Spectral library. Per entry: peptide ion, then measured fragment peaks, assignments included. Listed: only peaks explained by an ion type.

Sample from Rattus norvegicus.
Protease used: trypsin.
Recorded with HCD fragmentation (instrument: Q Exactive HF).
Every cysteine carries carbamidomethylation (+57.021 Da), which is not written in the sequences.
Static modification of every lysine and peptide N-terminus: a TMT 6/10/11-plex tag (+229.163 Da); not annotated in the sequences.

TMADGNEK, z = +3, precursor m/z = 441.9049
> 102.056 252 "E immonium"
> 104.053 130 "M immonium"
> 187.071 72 "int(AD)"
> 230.171 635 "intact tag"
> 244.158 93 "y2-18^2"
> 331.218 319 "b1"
> 376.276 1000 "y1"
> 434.264 72 "a2"
> 462.259 589 "b2"
> 487.309 212 "y2-18"
> 505.318 462 "y2"
> 533.297 413 "b3"
> 602.334 103 "y3-17"
> 648.324 307 "b4"
> 659.359 121 "y4-17"
> 705.345 247 "b5"
> 774.381 73 "y5-17"
> 819.387 91 "b6"
P(correct): 0.99

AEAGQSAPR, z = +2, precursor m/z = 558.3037
> 112.087 259 "R-17 immonium"
> 158.093 199 "y1-17"
> 175.120 841 "y1"
> 230.171 668 "intact tag"
> 255.145 1000 "y2-17"
> 272.170 213 "y2"
> 273.212 104 "a1"
> 301.207 228 "b1"
> 343.211 97 "y3"
> 430.249 266 "b2"
> 501.288 165 "b3"
> 549.291 271 "precursor-18^2"
> 686.362 419 "b5"
> 755.385 115 "b6-18"
> 773.394 345 "b6"
> 815.398 286 "y8"
> 826.426 114 "b7-18"
> 844.441 508 "b7"
> 941.473 119 "b8"
P(correct): 0.99

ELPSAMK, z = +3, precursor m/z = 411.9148
> 102.055 65 "E immonium"
> 104.053 115 "M immonium"
> 230.171 329 "intact tag"
> 359.212 215 "b1"
> 376.276 1000 "y1"
> 444.302 47 "a2"
> 472.298 374 "b2"
> 507.317 258 "y2"
> 578.354 86 "y3"
> 638.371 115 "b4-18"
> 656.384 100 "b4"
> 665.388 57 "y4"
> 727.419 48 "b5"
P(correct): 0.99

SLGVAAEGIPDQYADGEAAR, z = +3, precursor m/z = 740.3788
> 102.056 159 "E immonium"
> 175.119 380 "y1"
> 185.093 146 "int(PD-28)"
> 213.087 147 "int(PD)"
> 230.171 313 "intact tag"
> 341.147 205 "int(PDQ)"
> 503.257 336 "y5"
> 586.379 289 "b4"
> 596.766 215 "y11^2"
> 657.416 420 "b5"
> 689.321 221 "y7"
> 728.455 276 "b6"
> 852.383 231 "y8"
> 857.497 162 "b7"
> 914.517 1000 "b8"
> 980.448 159 "y9"
> 1027.604 269 "b9"
> 1192.525 874 "y11"
P(correct): 0.99